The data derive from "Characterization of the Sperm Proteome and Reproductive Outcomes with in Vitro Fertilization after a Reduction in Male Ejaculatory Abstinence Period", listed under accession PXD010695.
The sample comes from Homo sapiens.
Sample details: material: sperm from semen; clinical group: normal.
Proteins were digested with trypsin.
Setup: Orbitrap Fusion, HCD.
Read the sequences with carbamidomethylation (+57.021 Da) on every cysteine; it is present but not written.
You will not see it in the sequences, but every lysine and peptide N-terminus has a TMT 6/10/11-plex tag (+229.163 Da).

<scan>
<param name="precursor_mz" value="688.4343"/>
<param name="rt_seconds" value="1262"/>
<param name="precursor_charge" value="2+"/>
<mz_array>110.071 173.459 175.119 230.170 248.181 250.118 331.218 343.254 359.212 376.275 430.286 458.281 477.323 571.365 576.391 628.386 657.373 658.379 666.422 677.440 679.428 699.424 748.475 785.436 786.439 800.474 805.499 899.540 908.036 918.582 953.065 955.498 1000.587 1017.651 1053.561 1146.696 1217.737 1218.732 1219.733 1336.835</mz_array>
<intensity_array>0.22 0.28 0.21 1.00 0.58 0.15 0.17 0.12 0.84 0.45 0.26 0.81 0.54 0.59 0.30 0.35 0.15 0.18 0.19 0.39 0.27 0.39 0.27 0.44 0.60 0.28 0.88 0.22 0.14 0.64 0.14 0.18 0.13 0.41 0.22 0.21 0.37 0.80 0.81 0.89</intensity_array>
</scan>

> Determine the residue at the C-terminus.
Residue: lysine (K).

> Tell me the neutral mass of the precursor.
M = (m/z − 1.00728) × 2 = 1374.854 Da.

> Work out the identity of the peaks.
230.170: cleaved tag
331.218: a_1
359.212: b_1
376.275: y_1
430.286: a_2
458.281: b_2
477.323: y_2
571.365: b_3
576.391: y_3
628.386: b_4
677.440: y_4
679.428: prec-H2O 2+
699.424: b_5
748.475: y_5
800.474: b_6
805.499: y_6
899.540: b_7
918.582: y_7
1000.587: b_8
1017.651: y_8

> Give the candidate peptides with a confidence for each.
EVLGATVTK (confidence 99%)

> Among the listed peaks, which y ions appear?
y1, y2, y3, y4, y5, y6, y7 and y8.

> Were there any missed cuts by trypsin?
Zero missed sites.